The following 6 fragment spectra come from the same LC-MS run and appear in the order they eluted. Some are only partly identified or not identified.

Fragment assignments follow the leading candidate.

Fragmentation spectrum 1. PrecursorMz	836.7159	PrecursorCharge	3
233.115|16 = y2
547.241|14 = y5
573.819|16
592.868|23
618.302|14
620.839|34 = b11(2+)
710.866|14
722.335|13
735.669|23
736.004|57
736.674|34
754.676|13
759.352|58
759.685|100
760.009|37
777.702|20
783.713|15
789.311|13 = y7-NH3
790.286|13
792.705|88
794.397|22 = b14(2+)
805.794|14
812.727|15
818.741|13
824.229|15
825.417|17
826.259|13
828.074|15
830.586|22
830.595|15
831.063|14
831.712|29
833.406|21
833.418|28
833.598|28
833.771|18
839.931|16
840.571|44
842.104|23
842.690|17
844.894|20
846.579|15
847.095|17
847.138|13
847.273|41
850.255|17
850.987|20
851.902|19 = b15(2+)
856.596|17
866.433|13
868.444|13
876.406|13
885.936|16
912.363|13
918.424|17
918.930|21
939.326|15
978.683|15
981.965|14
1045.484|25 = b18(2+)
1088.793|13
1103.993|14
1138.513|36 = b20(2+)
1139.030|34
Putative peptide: (ac)-SDRKAVIKNADMSEDMQQDAVD
Chance of being right: 35%
Could also be: SDRKAVIK(ac)NADMSEDMQQDAVD (5%)
The doubt is over which residue is modified.

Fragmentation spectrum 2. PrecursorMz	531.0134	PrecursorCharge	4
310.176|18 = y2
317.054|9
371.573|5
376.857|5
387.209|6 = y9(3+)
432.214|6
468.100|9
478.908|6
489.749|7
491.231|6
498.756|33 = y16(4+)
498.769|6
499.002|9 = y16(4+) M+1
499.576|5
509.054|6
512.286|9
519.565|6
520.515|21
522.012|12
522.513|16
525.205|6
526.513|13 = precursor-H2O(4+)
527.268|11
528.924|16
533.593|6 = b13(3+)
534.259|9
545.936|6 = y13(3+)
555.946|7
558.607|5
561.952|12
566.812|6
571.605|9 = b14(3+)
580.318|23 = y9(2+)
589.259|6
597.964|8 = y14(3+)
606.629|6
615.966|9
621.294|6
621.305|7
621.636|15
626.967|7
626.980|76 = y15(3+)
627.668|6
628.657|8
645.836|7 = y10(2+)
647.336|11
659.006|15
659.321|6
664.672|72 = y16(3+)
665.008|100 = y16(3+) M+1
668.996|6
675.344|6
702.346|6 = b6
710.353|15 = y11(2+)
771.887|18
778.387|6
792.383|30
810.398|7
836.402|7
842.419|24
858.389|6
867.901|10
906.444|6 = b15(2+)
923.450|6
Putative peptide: (ac)-SLSRSEEMHRLTENVYK
Chance of being right: 90%
Could also be: none close

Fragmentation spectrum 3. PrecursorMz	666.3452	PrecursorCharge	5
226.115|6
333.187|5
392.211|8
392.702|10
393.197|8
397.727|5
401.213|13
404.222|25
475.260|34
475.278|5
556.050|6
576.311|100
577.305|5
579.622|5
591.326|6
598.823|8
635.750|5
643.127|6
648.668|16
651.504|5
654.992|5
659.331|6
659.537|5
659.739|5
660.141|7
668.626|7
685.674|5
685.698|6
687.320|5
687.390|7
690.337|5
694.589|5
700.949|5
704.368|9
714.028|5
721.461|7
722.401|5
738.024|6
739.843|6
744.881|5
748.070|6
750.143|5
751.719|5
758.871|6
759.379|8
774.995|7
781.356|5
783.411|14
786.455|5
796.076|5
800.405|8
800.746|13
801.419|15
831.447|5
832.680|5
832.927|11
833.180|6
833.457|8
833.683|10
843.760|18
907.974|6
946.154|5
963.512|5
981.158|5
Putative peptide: unidentified

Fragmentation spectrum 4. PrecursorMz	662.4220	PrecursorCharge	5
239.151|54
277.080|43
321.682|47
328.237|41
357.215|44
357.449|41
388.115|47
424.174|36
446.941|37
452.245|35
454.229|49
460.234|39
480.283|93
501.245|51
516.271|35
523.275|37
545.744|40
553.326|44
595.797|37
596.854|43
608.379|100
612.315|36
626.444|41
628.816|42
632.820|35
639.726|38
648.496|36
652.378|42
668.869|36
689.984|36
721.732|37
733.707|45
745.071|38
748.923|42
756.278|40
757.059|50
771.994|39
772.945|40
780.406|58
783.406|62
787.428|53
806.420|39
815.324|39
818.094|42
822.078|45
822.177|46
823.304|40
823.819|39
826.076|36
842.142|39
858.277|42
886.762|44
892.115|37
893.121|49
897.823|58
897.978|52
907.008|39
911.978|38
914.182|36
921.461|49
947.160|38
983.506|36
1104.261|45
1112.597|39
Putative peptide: no reliable match

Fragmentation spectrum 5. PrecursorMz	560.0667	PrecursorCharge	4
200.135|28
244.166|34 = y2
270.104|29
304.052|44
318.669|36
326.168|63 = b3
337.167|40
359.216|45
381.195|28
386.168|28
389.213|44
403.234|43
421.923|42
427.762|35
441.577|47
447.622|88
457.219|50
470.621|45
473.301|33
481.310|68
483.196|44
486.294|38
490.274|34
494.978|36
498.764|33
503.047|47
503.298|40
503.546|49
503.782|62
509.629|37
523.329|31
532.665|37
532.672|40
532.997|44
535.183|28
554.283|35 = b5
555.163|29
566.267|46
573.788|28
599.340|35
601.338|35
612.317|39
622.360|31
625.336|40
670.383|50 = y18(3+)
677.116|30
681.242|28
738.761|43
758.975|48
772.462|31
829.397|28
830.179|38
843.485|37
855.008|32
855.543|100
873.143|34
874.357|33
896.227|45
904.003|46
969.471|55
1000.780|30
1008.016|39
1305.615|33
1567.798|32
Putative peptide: IDPLDIDLEKDPLAAKVFKP
Chance of being right: 60%
Could also be: none close

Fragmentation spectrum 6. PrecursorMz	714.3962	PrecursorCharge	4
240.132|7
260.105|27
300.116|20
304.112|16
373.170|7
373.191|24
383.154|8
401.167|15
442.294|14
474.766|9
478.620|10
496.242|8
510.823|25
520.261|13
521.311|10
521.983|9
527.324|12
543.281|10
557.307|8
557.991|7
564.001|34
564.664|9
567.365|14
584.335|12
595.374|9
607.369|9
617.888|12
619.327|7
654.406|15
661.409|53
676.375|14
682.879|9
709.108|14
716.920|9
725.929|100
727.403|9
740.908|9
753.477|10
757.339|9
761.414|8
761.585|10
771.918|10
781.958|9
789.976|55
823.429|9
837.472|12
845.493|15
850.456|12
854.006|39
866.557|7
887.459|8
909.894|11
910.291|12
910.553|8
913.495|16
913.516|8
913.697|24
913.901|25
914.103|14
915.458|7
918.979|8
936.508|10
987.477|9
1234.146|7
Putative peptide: no reliable match

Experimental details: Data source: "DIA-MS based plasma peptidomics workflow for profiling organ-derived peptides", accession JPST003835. Sample species: Mus musculus. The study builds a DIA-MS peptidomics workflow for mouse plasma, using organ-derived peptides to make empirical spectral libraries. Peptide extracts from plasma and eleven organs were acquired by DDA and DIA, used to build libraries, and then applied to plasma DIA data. Sample details: material: hippocampus; extract: endogenous peptide extract. A protease was not used on the sample before the peptides were measured. Note that the instrument was timsTOF HT.